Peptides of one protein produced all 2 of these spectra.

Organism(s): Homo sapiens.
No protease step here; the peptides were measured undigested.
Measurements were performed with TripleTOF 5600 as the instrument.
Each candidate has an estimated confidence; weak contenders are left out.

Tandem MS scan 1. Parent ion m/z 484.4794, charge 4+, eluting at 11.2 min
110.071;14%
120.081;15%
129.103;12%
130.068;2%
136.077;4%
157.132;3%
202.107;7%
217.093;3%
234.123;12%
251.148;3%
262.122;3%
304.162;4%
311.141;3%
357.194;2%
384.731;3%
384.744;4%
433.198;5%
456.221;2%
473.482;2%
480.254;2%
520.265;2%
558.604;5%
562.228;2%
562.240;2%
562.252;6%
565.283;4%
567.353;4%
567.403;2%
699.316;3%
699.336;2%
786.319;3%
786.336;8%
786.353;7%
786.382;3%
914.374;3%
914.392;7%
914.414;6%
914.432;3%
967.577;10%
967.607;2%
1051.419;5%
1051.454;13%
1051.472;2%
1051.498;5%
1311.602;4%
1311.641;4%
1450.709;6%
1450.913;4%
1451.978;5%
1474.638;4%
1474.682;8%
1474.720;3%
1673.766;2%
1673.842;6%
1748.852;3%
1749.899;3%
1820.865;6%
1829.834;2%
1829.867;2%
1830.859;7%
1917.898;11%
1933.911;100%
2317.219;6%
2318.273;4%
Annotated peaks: {"y2": 304.16, "y3": 433.20, "y4": 562.25, "y5": 699.32, "y6": 786.34, "y7": 914.39, "y8": 1051.45, "y10": 1311.60, "y11": 1474.68, "y13^3": 558.60, "y14": 1820.87, "b2": 262.12, "a2": 234.12, "immonium H": 110.07, "immonium F": 120.08, "immonium Y": 136.08}
Peptide call: NFAKYFLHQSHEERE - 99%

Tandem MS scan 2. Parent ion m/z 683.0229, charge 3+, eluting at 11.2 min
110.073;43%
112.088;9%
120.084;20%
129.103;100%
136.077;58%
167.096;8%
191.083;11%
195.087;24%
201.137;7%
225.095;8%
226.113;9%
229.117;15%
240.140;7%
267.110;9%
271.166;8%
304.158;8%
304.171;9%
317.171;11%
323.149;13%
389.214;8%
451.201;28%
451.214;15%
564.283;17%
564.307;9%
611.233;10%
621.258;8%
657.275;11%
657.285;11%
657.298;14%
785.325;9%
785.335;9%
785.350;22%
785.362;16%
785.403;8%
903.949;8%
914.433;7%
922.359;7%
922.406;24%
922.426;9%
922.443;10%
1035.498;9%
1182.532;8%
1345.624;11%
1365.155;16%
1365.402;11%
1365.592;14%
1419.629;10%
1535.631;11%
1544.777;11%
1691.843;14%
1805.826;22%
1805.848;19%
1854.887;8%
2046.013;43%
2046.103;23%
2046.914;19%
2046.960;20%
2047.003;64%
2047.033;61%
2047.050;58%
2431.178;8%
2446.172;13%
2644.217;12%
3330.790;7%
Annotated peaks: {"y2": 304.16, "y5": 657.30, "y6": 785.35, "y7": 922.41, "y8": 1035.50, "y10": 1345.62, "y12": 1544.78, "y13": 1691.84, "y14": 1805.85, "p": 2047.05, "immonium H": 110.07, "immonium R-NH3": 112.09, "immonium Y": 136.08}
Peptide call: LKNFAKYFLHQSHEER - 99%

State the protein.
Ferritin heavy chain (FTH1, P02794).

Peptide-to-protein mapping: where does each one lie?
LKNFAKYFLHQSHEER (49-64), NFAKYFLHQSHEERE (51-65).

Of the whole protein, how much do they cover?
The peptides include 17 of the 183 residues of the protein (9%).